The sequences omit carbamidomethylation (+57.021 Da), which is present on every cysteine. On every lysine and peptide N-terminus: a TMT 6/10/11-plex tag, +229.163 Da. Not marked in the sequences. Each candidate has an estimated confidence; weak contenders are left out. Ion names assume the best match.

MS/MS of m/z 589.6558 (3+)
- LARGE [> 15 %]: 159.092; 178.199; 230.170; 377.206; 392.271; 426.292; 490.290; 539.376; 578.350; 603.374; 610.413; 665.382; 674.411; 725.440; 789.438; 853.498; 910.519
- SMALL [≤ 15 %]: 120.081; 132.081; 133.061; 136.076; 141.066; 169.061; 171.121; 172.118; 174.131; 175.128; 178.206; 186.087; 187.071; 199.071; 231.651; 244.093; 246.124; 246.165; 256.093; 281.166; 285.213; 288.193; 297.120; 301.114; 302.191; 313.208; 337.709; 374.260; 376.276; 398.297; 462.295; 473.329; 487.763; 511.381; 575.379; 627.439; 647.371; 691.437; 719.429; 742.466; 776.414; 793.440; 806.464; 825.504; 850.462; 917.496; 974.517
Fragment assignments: [(376.276, "y1 +K"), (578.350, "y2 +W(ox)"), (665.382, "y3 +S"), (793.440, "y4 +Q"), (850.462, "y5 +G"), (377.206, "b1 +M(ox)"), (490.290, "b2 +L"), (603.374, "b3 +L"), (674.411, "b4 +A"), (789.438, "b5 +D"), (917.496, "b6 +Q"), (974.517, "b7 +G"), (281.166, "y2-NH3 2+"), (647.371, "y3-H2O"), (776.414, "y4-NH3"), (426.292, "b2-CH4SO"), (539.376, "b3-CH4SO"), (610.413, "b4-CH4SO"), (725.440, "b5-CH4SO"), (853.498, "b6-CH4SO"), (910.519, "b7-CH4SO"), (462.295, "a2"), (575.379, "a3"), (186.087, "int(QG)"), (187.071, "int(AD)"), (244.093, "int(DQ)"), (301.114, "int(DQG)"), (159.092, "immonium W"), (230.170, "intact tag")]
Candidate peptides:
1. M(ox)LLADQGQSW(ox)K (90%)
PTMs: oxidation on M1 and oxidation on W10 | Monoisotopic mass: 1765.9439 Da | Error: +1.0 ppm | Explained intensity: 73% | Bond coverage: 10 of 10 | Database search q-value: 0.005 | Neutral mass: 1765.946 Da

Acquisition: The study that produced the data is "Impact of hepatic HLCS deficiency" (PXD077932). Sampled organism(s): Mus musculus. Proteolytic enzyme: trypsin. Data were collected with HCD fragmentation on Orbitrap Fusion Lumos.